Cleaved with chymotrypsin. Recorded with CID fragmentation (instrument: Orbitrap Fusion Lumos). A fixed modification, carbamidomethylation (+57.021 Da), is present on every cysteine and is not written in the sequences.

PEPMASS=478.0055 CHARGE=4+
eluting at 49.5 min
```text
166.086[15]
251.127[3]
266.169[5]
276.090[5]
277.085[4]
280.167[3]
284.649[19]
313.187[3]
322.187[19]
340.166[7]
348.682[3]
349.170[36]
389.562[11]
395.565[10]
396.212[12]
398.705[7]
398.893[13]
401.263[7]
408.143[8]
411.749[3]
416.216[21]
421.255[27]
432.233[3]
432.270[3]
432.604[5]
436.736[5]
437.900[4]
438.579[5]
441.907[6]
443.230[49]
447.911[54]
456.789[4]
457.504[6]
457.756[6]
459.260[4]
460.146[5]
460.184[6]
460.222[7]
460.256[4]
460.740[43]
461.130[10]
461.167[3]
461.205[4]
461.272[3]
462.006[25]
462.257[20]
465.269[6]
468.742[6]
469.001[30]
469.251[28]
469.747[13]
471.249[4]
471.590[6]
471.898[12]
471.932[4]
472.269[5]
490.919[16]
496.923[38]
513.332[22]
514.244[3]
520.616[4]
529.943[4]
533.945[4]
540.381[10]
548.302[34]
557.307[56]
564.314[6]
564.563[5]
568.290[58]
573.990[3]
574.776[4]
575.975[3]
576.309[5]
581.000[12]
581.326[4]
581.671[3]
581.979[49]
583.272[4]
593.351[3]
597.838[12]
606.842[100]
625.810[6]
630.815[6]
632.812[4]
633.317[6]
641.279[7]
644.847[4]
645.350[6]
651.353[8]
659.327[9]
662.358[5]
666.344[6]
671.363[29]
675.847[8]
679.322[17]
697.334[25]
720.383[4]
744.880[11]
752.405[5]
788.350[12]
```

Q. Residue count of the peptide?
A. Length: 16 residues.

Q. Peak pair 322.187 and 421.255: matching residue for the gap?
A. The difference is 99.068, which corresponds to valine (V), residue mass 99.068.

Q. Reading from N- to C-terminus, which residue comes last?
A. Phenylalanine, i.e. F.

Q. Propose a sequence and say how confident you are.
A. {"AKM[+15.9949]VIDRVPSVEM[+15.9949]VRF": "almost certain"}

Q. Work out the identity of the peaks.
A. 606.842 b11²⁺; 568.290 y4; 557.307 b10²⁺; 447.911 b12³⁺; 581.979 b15³⁺; 496.923 b13³⁺; 349.170 y5²⁺; 548.302 b10-H2O²⁺; 671.363 b12²⁺; 421.255 y3; 697.334 y5; 462.006 parent-CH4SO⁴⁺; 462.257 parent-CH4SO⁴⁺ iso1; 284.649 y4²⁺; 322.187 y2; 679.322 y5-H2O; 166.086 y1; 597.838 b11-H2O²⁺; 744.880 b13²⁺; 675.847 y11²⁺; 398.705 y6²⁺; 340.166 y5-H2O²⁺; 465.269 b8²⁺; 662.358 b12-H2O²⁺; 529.943 b14³⁺; 277.085 internal EM[+15.9949]; 280.167 b5²⁺

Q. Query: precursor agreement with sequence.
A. That is an error of -1.7 ppm, since the calculated m/z is 478.0063.

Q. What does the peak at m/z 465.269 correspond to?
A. m/z 465.269 is b8²⁺: the first 8 residues (AKMVIDRV), charge 2+.

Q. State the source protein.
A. Glutamate-1-semialdehyde 2,1-aminomutase, chloroplastic (GSA, Q39566), residues 134 to 149.

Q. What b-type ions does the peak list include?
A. b5, b8, b10, b11, b12, b13, b14 and b15.